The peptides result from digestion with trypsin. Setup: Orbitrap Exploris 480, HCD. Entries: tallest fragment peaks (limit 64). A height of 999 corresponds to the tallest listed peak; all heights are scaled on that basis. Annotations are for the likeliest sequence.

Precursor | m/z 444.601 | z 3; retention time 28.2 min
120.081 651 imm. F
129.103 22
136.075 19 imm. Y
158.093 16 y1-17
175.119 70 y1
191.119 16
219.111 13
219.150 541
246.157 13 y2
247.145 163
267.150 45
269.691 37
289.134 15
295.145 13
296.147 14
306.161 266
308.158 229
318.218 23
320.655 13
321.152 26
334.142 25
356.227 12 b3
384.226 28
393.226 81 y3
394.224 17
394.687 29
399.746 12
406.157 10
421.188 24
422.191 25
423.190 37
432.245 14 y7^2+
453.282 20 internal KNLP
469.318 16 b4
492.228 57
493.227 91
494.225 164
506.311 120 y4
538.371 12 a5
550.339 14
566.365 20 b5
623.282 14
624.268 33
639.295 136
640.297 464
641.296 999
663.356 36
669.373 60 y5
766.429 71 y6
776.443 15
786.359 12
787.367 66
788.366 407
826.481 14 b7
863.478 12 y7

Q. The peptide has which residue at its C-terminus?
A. Arginine, R.

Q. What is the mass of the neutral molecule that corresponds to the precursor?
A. Using (m/z − 1.00728) × 3, the mass is 1330.781 Da.

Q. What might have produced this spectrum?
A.
#1 IKNLPPYLFAR [99%]
Likely interfering peptide: VFFADMR, charge 2, m/z 443.22; its peaks: b2 247.15, y2 306.16, y3 421.19, y4 492.23, y5 639.30, y6 786.36